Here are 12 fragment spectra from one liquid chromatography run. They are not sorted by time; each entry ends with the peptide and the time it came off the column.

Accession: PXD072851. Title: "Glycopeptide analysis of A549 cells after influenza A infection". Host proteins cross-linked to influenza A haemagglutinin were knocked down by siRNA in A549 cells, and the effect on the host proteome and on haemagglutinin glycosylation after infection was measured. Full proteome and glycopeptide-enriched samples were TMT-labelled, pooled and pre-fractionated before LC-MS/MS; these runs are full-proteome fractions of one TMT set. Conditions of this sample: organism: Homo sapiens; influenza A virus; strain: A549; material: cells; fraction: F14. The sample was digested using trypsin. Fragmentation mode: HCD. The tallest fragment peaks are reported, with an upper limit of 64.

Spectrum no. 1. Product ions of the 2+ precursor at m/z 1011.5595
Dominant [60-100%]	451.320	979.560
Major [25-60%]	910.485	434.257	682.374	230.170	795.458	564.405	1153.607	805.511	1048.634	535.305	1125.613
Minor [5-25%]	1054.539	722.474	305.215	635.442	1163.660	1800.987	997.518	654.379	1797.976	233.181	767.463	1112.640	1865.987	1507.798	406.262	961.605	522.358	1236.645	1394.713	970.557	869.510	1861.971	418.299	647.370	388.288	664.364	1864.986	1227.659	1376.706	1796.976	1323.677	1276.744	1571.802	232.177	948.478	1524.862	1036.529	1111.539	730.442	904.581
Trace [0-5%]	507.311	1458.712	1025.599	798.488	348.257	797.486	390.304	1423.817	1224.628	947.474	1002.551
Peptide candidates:
1. (+304.21)-ETFIDSGVM(+15.99)SAIK(+304.21): 0.99
Matched peaks:
305.22	whole tag
406.26	a1
434.26	b1
451.32	y1
507.31	a2
535.31	b2
564.41	y2
635.44	y3
654.38	a3
664.36	b3-H2O
682.37	b3
722.47	y4
767.46	a4
795.46	b4
805.51	y5-CH4SO
869.51	y5
904.58	y6-CH4SO
910.49	b5
961.61	y7-CH4SO
979.56	parent-CH4SO(2+)
997.52	b6
1002.55	parent-H2O(2+)
1025.60	y7
1036.53	b7-H2O
1048.63	y8-CH4SO
1054.54	b7
1112.64	y8
1125.61	a8
1153.61	b8
1163.66	y9-CH4SO
1227.66	y9
1236.65	b9-CH4SO
1276.74	y10-CH4SO
1323.68	b10-CH4SO
1394.71	b11-CH4SO
1423.82	y11-CH4SO
1458.71	b11
1507.80	b12-CH4SO
1524.86	y12-CH4SO
1571.80	b12
Elution time: 81.2 minutes

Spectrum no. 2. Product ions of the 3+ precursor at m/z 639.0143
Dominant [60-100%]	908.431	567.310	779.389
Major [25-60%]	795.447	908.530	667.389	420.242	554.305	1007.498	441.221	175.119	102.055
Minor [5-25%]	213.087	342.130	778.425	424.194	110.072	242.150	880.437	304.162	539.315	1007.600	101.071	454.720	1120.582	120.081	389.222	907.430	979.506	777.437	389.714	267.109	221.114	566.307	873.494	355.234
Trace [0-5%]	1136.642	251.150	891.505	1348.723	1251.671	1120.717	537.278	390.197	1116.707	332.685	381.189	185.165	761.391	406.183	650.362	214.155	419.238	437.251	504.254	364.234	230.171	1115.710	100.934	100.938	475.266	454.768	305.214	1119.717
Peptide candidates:
1. (+304.21)-DFPDEVLQLIHER: 0.99
Matched peaks:
101.07	immonium Q
102.06	immonium E
110.07	immonium H
120.08	immonium F
175.12	y1
213.09	internal PD
214.16	internal LQ-CO
221.11	y3(2+)
242.15	internal LQ
251.15	internal IH
267.11	internal HE
304.16	y2
305.21	whole tag
342.13	internal PDE
355.23	internal LQL
364.23	internal LIH
389.22	y6-H2O(2+)
389.71	y6-NH3(2+)
420.24	b1
424.19	y3-NH3
441.22	y3
454.77	y7(2+)
537.28	y4-NH3
539.32	a2
554.31	y4
567.31	b2
650.36	y5-NH3
667.39	y5
777.44	y6-H2O
778.43	y6-NH3
779.39	b4
795.45	y6
880.44	a5
891.51	y7-NH3
908.43	b5
908.53	y7
979.51	a6
1007.50	b6
1007.60	y8
1120.58	b7
1136.64	y9
1251.67	y10
1348.72	y11
Elution time: 113.5 minutes

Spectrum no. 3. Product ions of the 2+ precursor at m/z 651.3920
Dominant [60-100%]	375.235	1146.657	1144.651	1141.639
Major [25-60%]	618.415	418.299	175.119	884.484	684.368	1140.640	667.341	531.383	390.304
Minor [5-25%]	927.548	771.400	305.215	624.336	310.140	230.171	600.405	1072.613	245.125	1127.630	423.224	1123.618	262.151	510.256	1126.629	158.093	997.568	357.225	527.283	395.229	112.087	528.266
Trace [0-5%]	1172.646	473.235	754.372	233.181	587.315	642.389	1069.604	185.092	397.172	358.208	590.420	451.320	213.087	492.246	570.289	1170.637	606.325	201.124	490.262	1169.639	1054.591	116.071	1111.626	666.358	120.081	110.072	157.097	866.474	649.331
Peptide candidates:
1. (+304.21)-ILSPPDISR: 0.99
Matched peaks:
112.09	immonium R-NH3
157.10	internal SP-CO
158.09	y1-NH3
175.12	y1
185.09	internal SP
201.12	internal LS
213.09	internal PD
245.13	y2-NH3
262.15	y2
305.22	whole tag
310.14	internal PPD
357.23	y3-H2O
358.21	y3-NH3
375.24	y3
390.30	a1
395.23	internal LSPP
397.17	internal SPPD
418.30	b1
423.22	internal PPDI
473.24	y4-NH3
490.26	y4
510.26	internal PPDIS
531.38	b2
570.29	y5-NH3
587.32	y5
590.42	a3
600.41	b3-H2O
618.42	b3
642.39	parent-H2O(2+)
666.36	y6-H2O
667.34	y6-NH3
684.37	y6
754.37	y7-NH3
771.40	y7
866.47	y8-H2O
884.48	y8
927.55	b6
Elution time: 70.1 minutes

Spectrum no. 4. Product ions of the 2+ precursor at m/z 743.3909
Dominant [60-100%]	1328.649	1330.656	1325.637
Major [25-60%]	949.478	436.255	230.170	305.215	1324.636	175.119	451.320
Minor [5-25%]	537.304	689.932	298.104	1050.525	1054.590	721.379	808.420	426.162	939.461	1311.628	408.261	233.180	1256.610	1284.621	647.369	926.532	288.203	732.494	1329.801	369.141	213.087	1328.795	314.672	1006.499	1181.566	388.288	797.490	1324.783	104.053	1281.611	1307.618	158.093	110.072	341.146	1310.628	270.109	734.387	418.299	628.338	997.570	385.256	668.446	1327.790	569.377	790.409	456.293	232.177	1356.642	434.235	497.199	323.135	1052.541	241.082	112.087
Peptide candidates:
1. (+304.21)-MTPSSMLTTGR: 0.99
Matched peaks:
104.05	immonium M
112.09	immonium R-NH3
158.09	y1-NH3
175.12	y1
305.22	whole tag
408.26	a1
434.24	y4
436.26	b1
537.30	b2
734.39	parent-H2O(2+)
790.41	b5-H2O
808.42	b5
939.46	b6
949.48	y9
1050.53	y10
1052.54	b7
Elution time: 58.2 minutes

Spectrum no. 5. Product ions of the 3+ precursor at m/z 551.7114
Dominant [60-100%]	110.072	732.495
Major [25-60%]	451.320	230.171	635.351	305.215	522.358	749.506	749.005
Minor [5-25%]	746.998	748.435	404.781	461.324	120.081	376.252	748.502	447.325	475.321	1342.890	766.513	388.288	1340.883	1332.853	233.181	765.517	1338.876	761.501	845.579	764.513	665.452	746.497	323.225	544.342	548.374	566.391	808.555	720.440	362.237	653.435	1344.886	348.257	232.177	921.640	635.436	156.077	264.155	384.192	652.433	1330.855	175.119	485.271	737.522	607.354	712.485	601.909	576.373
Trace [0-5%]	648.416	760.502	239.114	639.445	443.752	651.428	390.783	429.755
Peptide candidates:
1. (+304.21)-AK(+304.21)LPLAK(+304.21): 0.99
Matched peaks:
305.22	whole tag
348.26	a1
376.25	b1
404.78	b2(2+)
451.32	y1
461.32	b3(2+)
522.36	y2
566.39	b5(2+)
601.91	b6(2+)
635.44	y3
639.45	y6(2+)
732.50	y4
808.56	b2
845.58	y5
921.64	b3
Elution time: 57.1 minutes

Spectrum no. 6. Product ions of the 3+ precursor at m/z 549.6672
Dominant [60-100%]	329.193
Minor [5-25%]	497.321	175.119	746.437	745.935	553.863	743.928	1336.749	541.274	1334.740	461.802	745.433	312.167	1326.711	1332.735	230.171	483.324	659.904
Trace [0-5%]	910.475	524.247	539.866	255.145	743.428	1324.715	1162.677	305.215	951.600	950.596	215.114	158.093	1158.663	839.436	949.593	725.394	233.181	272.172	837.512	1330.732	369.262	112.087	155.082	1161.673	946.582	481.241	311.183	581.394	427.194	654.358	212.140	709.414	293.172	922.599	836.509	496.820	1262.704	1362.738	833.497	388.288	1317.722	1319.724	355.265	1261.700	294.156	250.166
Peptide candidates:
1. (+304.21)-K(+304.21)ANAIPDGPR: 0.99
Matched peaks:
112.09	immonium R-NH3
155.08	internal GP
158.09	y1-NH3
175.12	y1
255.15	y2-NH3
272.17	y2
305.22	whole tag
311.18	y3-H2O
312.17	y3-NH3
329.19	y3
369.26	b1(2+)
427.19	y4-NH3
461.80	b3(2+)
497.32	b4(2+)
524.25	y5-NH3
541.27	y5
553.86	b5(2+)
654.36	y6
659.90	b7(2+)
725.39	y7
839.44	y8
910.48	y9
922.60	b3
Elution time: 30.9 minutes

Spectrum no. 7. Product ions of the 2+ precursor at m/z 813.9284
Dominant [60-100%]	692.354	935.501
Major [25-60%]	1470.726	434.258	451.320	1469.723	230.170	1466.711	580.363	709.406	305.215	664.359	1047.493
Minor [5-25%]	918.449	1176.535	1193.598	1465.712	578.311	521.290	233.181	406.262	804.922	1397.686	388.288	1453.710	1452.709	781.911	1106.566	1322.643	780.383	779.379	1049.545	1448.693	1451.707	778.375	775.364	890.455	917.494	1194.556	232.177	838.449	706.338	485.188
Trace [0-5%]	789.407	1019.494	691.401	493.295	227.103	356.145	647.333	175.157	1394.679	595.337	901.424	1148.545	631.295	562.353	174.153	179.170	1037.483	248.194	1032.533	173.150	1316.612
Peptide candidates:
1. (+304.21)-ESGNPEEEK(+304.21): 0.99
Matched peaks:
227.10	internal PE
305.22	whole tag
356.15	internal PEE
406.26	a1
434.26	b1
451.32	y1
485.19	internal PEEE
493.30	a2
521.29	b2
562.35	y2-H2O
578.31	b3
580.36	y2
664.36	a4
691.40	y3-H2O
692.35	b4
709.41	y3
789.41	b5
804.92	parent-H2O(2+)
838.45	y4
890.46	a6
901.42	b6-NH3
917.49	y5-H2O
918.45	b6
935.50	y5
1019.49	a7
1047.49	b7
1049.55	y6
1106.57	y7
1148.55	a8
1176.54	b8
1193.60	y8
Elution time: 22.5 minutes

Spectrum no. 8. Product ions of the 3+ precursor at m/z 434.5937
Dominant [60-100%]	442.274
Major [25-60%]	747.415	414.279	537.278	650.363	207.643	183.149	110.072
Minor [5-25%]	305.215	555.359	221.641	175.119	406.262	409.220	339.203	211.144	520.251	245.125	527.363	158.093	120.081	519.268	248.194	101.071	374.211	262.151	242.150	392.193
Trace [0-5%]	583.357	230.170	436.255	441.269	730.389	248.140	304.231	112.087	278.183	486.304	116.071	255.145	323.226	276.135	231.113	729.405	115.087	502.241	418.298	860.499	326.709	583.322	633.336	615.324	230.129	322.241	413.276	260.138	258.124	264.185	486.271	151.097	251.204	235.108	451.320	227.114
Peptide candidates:
1. (+304.21)-HLPLQFSR: 0.99
Matched peaks:
101.07	immonium Q
110.07	immonium H
112.09	immonium R-NH3
120.08	immonium F
158.09	y1-NH3
175.12	y1
183.15	internal LP-CO
211.14	internal LP
221.64	b1(2+)
235.11	internal FS
242.15	internal LQ
245.13	y2-NH3
248.14	internal QF-CO
260.14	y4-H2O(2+)
262.15	y2
276.14	internal QF
278.18	b2(2+)
305.22	whole tag
326.71	b3(2+)
339.20	internal PLQ
374.21	y6(2+)
392.19	y3-NH3
409.22	y3
414.28	a1
442.27	b1
486.27	internal PLQF
519.27	y4-H2O
520.25	y4-NH3
527.36	a2
537.28	y4
555.36	b2
633.34	y5-NH3
650.36	y5
729.41	y6-H2O
730.39	y6-NH3
747.42	y6
860.50	y7
Elution time: 54.0 minutes

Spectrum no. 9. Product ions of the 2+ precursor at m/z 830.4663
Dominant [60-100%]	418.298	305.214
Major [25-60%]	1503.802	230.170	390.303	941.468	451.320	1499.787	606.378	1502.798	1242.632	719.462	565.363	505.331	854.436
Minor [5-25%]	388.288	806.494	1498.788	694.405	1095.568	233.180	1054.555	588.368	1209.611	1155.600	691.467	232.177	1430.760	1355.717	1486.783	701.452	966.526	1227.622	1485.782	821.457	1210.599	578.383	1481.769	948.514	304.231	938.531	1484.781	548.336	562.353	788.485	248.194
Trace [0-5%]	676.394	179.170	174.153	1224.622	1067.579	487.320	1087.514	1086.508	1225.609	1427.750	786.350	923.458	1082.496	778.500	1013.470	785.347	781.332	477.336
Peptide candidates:
1. (+304.21)-ISTLSC(+57.02)ENK(+304.21): 0.99
Matched peaks:
305.21	whole tag
390.30	a1
418.30	b1
451.32	y1
477.34	a2
487.32	b2-H2O
505.33	b2
548.34	y2-NH3
565.36	y2
578.38	a3
588.37	b3-H2O
606.38	b3
676.39	y3-H2O
691.47	a4
694.41	y3
701.45	b4-H2O
719.46	b4
778.50	a5
788.49	b5-H2O
806.49	b5
821.46	parent-H2O(2+)
854.44	y4
923.46	y5-H2O
938.53	a6
941.47	y5
948.51	b6-H2O
966.53	b6
1054.56	y6
1067.58	a7
1095.57	b7
1155.60	y7
1209.61	b8
1224.62	y8-H2O
1225.61	y8-NH3
1242.63	y8
Elution time: 50.6 minutes

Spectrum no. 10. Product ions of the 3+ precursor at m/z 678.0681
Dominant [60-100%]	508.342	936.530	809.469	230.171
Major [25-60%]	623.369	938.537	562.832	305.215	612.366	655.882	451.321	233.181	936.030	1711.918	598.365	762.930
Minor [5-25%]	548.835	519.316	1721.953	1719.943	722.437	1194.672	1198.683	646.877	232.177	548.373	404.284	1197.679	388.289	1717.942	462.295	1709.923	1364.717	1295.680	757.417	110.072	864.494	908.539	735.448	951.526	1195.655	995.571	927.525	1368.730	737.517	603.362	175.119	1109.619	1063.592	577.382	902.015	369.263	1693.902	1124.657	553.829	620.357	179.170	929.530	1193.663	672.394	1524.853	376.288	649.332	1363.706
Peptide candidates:
1. (+304.21)-K(+304.21)GENSVSVDGK(+304.21): 0.99
Matched peaks:
305.22	whole tag
369.26	b1(2+)
451.32	y1
462.30	b3(2+)
508.34	y2
519.32	b4(2+)
553.83	b5-H2O(2+)
562.83	b5(2+)
603.36	b6-H2O(2+)
612.37	b6(2+)
623.37	y3
646.88	b7-H2O(2+)
655.88	b7(2+)
672.39	parent-NH3(3+)
722.44	y4
737.52	b1
762.93	b9(2+)
809.47	y5
908.54	y6
995.57	y7
1109.62	y8
1124.66	b5
1295.68	y10
1524.85	b9
Elution time: 35.0 minutes

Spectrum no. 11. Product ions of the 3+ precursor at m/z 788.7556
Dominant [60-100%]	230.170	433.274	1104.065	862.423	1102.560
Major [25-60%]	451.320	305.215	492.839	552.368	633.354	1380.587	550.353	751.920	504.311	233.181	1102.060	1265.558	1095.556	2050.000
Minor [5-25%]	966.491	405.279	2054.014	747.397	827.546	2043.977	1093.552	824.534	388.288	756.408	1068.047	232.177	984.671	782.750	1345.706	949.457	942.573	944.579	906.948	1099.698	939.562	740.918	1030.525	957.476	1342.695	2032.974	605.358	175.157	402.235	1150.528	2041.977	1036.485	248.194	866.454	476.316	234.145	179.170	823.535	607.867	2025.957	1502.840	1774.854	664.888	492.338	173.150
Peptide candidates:
1. (+304.21)-QAENDSSNDDK(+304.21)TK(+304.21): 0.99
Matched peaks:
305.22	whole tag
405.28	a1
433.27	b1
451.32	y1
476.32	a2
492.84	y3(2+)
504.31	b2
550.35	y4(2+)
552.37	y2
605.36	a3
607.87	y5(2+)
633.35	b3
664.89	y6(2+)
747.40	b4
751.92	y8(2+)
782.75	parent-H2O(3+)
862.42	b5
866.45	y10(2+)
906.95	b11(2+)
949.46	b6
957.48	b12(2+)
966.49	y12(2+)
984.67	y3
1036.49	b7
1099.70	y4
1150.53	b8
1265.56	b9
1380.59	b10
1502.84	y8
Elution time: 21.4 minutes

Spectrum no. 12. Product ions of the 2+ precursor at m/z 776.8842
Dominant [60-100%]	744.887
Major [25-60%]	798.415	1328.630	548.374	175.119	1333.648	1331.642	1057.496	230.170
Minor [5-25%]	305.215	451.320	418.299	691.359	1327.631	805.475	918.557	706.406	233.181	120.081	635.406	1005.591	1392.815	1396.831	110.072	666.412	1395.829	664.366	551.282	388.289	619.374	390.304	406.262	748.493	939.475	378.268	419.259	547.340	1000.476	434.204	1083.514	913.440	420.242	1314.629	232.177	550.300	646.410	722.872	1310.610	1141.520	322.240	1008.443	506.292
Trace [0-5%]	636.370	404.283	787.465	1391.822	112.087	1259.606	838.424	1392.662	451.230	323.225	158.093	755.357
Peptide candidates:
1. (+304.21)-TM(+15.99)SDFTVFER: 0.99
Matched peaks:
112.09	immonium R-NH3
120.08	immonium F
158.09	y1-NH3
175.12	y1
305.22	whole tag
378.27	a1
406.26	b1
434.20	y3-NH3
451.23	y3
550.30	y4
691.36	b4-CH4SO
744.89	parent-CH4SO(2+)
755.36	b4
798.42	y6
838.42	b5-CH4SO
913.44	y7
939.48	b6-CH4SO
1000.48	y8
1083.51	y9-CH4SO
Likely co-fragmented peptide: (+304.21)-NSLSVLSPK(+304.21) (2+), giving y1 451.32, b2 506.29, y2 548.37, b3 619.37, y3 635.41, b4 706.41, y4 748.49, b5 805.48, b6 918.56, b7 1005.59
Elution time: 67.6 minutes